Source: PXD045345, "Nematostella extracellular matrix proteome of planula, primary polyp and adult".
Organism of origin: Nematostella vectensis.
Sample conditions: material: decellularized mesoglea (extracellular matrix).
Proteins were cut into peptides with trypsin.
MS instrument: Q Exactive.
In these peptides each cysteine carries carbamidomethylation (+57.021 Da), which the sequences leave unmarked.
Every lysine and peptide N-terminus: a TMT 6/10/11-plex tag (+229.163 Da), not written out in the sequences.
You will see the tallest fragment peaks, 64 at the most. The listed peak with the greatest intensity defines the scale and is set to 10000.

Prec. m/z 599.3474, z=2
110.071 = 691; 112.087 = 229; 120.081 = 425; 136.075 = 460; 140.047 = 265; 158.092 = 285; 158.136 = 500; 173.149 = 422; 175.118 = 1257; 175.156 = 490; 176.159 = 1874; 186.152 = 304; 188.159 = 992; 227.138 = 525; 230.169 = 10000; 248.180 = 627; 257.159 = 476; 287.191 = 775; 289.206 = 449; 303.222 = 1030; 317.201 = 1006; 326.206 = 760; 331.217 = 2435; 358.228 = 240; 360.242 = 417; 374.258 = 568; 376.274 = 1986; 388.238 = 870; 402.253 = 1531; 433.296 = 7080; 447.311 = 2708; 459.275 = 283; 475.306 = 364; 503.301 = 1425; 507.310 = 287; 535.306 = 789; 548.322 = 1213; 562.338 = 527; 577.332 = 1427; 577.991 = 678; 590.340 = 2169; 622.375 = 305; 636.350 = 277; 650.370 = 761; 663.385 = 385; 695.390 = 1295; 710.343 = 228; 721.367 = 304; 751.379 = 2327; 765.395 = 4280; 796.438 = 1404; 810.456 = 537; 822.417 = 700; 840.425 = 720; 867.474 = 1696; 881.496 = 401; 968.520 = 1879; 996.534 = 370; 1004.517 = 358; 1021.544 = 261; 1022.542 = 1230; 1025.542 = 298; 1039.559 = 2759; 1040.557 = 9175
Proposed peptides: {"TATFDGK": 0.99}
PTMs: only the fixed ones | Monoisotopic mass: 1196.6807 Da | Precursor error: -0.4 ppm | Cleavages seen: 6 of 6 | Protein: BBSome complex member BBS1 (NEMVEDRAFT_v1g186039, A7S5W5) | Organism: Nematostella vectensis
Labelled peaks: y1 = 376.274 | y2 = 433.296 | y3 = 548.322 | y4 = 695.390 | y5 = 796.438 | y6 = 867.474 | b1 = 331.217 | b2 = 402.253 | b3 = 503.301 | b4 = 650.370 | b5 = 765.395 | b6 = 822.417 | a1 = 303.222 | a2 = 374.258 | a3 = 475.306 | a4 = 622.375 | p-H2O²⁺ = 590.340 | imm. F = 120.081 | intact tag = 230.169